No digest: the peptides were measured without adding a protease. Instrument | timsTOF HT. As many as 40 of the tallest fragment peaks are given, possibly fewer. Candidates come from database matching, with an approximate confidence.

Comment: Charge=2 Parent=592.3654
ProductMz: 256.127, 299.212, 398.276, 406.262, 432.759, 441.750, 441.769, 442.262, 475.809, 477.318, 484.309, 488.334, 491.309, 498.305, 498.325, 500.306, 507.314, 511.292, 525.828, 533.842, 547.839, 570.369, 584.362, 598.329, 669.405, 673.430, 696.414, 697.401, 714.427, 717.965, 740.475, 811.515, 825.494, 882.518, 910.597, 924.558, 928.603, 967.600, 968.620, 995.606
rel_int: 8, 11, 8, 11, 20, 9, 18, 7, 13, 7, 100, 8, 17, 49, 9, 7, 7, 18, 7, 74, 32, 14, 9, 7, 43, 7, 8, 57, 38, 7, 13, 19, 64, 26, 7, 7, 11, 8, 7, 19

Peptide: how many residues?
It has 12 residues.

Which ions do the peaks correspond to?
825.494: b8 | 697.401: b7 | 498.305: b10²⁺ | 669.405: a7 | 547.839: b11²⁺ | 882.518: b9 | 432.759: b9-H2O²⁺ | 995.606: b10 | 811.515: y8-H2O | 441.769: b9²⁺ | 511.292: b5 | 491.309: y10-H2O²⁺ | 928.603: y9 | 406.262: y8-H2O²⁺ | 256.127: b3 | 398.276: internal VKGL | 673.430: y7 | 910.597: y9-H2O | 598.329: b6

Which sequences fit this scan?
- (ac)-AAAVRSVKGLVA (high, 99%)